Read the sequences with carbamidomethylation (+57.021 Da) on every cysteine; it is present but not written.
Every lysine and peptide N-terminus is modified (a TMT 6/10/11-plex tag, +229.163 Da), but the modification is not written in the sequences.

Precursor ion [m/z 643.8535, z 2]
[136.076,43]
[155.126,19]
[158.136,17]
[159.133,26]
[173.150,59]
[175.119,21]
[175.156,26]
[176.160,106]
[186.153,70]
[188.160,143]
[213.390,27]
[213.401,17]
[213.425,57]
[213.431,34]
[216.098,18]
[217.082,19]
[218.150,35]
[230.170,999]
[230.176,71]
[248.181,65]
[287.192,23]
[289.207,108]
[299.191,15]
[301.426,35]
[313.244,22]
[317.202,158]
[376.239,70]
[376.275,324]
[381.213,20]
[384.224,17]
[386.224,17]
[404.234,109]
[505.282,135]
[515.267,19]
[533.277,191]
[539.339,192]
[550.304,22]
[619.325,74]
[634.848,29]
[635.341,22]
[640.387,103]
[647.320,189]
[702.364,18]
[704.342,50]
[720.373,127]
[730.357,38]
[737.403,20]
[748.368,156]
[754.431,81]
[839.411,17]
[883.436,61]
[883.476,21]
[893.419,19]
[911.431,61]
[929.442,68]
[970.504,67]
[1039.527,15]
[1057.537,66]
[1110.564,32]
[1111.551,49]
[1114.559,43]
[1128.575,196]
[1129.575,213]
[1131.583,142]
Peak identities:
136.076: imm. Y
216.098: int NT
217.082: int SE
230.170: cleaved tag
289.207: a1
317.202: b1
376.239: a2
376.275: y1
386.224: b2-H2O
404.234: b2
505.282: a3
515.267: b3-H2O
533.277: b3
539.339: y2
619.325: a4
634.848: precursor-H2O(2+)
635.341: precursor-NH3(2+)
640.387: y3
647.320: b4
720.373: a5
730.357: b5-H2O
737.403: y4-NH3
748.368: b5
754.431: y4
883.436: a6
883.476: y5
893.419: b6-H2O
911.431: b6
970.504: y6
Match: SSENTYK
Certainty: 99%
Close rivals: none
Modified residues: only the fixed ones; Share of listed intensity explained: 65%; Backbone bonds with an ion: 6 of 6; Protein match: Voltage-dependent R-type calcium channel subunit alpha-1E (Cacna1e, Q61290); Residues: 2002-2008; Taxon: Mus musculus; Observed mass: 1285.692 Da; Stretches of unproven order: none

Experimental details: The sample derives from Mus musculus. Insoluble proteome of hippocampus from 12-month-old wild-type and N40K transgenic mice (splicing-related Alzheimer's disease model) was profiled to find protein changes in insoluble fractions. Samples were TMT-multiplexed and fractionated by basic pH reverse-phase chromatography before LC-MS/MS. Sample details: run type: fraction series; material: hippocampus; time: 12 months of age; extract: RIPA-insoluble fraction (8 M urea, 2% SDS); tmt mix: wild type and N40K transgenic; fraction: 35. Enzymatic digestion was performed using trypsin. The fragmentation method was HCD, and the measurements were made on Q Exactive HF.